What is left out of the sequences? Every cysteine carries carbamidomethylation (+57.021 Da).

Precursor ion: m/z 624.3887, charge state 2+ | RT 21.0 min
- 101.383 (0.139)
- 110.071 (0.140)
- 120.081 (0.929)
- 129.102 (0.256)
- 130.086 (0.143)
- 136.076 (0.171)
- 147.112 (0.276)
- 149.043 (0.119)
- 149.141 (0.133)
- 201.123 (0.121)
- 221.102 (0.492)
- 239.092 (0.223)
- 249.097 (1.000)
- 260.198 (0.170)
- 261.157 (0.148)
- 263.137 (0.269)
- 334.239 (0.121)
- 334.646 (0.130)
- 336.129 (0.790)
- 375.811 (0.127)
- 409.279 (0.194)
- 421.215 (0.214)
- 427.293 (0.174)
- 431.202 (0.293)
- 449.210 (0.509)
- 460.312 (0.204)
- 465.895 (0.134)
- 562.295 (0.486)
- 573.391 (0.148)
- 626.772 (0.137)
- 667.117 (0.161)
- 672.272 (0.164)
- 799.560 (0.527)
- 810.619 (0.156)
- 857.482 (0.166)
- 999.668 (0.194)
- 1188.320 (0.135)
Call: (-17.03)-QHSILLLSLIK - 0.99
Formula: C59H102N14O15
Mass error: -1.7 ppm
Bond coverage: 8 of 10
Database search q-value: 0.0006
Protein: Uncharacterized protein (DDB_G0275305, Q553W1)
Organism: Dictyostelium discoideum
Matched peaks:
- 101.383 (0.139) = n/a
- 110.071 (0.140) = imm(H)
- 120.081 (0.929) = n/a
- 129.102 (0.256) = y1-H2O
- 130.086 (0.143) = y1-NH3
- 136.076 (0.171) = n/a
- 147.112 (0.276) = y1
- 149.043 (0.119) = n/a
- 149.141 (0.133) = n/a
- 201.123 (0.121) = internal-SI
- 221.102 (0.492) = a2
- 239.092 (0.223) = n/a
- 249.097 (1.000) = b2
- 260.198 (0.170) = y2
- 261.157 (0.148) = n/a
- 263.137 (0.269) = n/a
- 334.239 (0.121) = n/a
- 334.646 (0.130) = n/a
- 336.129 (0.790) = b3
- 375.811 (0.127) = n/a
- 409.279 (0.194) = n/a
- 421.215 (0.214) = a4
- 427.293 (0.174) = n/a
- 431.202 (0.293) = b4-H2O
- 449.210 (0.509) = b4
- 460.312 (0.204) = y4
- 465.895 (0.134) = n/a
- 562.295 (0.486) = b5
- 573.391 (0.148) = y5
- 626.772 (0.137) = n/a
- 667.117 (0.161) = n/a
- 672.272 (0.164) = n/a
- 799.560 (0.527) = y7
- 810.619 (0.156) = n/a
- 857.482 (0.166) = b8-H2O
- 999.668 (0.194) = y9
- 1188.320 (0.135) = n/a

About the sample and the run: Species listed for the study: Dictyostelium discoideum and Salmonella enterica subsp. enterica serovar Typhimurium str. 14028S. Conditions of this sample: fraction: gel slice 2. The proteins had been digested by trypsin. Instrument: Q Exactive (fragmentation by HCD).